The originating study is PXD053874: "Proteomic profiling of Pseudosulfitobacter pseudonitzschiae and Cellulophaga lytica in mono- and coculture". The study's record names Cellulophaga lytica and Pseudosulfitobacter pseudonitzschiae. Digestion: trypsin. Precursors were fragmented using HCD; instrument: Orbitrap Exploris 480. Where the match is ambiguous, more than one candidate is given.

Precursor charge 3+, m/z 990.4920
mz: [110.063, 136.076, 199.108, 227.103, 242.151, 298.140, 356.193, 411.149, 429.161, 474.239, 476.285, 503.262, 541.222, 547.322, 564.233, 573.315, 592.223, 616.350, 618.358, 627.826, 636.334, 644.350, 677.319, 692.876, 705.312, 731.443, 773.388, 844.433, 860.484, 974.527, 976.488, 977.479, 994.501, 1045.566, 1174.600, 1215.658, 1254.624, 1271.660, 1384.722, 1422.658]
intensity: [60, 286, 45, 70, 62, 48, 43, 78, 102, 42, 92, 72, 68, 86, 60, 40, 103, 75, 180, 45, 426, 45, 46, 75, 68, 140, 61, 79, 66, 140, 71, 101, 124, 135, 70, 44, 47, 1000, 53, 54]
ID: IQNFINTYPDSEYLPEANEIAASLTR [0.99]
Modifications: none; Calculated mass: 2968.4454 Da; Backbone bonds with an ion: 16 of 25; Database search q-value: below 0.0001; Species: Cellulophaga lytica; Precursor neutral mass: 2968.454 Da
Annotation: 136.076 [Y immonium], 199.108 [internal PE-CO], 227.103 [internal PE], 242.151 [b2], 298.140 [internal PEA], 356.193 [b3], 429.161 [internal PDSE], 476.285 [y4], 503.262 [b4], 547.322 [y5], 592.223 [internal PDSEY], 616.350 [b5], 618.358 [y6], 627.826 [y12-NH3^2], 636.334 [y12^2], 692.876 [y13^2], 705.312 [internal PDSEYL], 731.443 [y7], 860.484 [y8], 974.527 [y9], 976.488 [b8-H2O], 977.479 [b8-NH3], 994.501 [b8], 1045.566 [y10], 1174.600 [y11], 1254.624 [y12-NH3], 1271.660 [y12], 1422.658 [b12]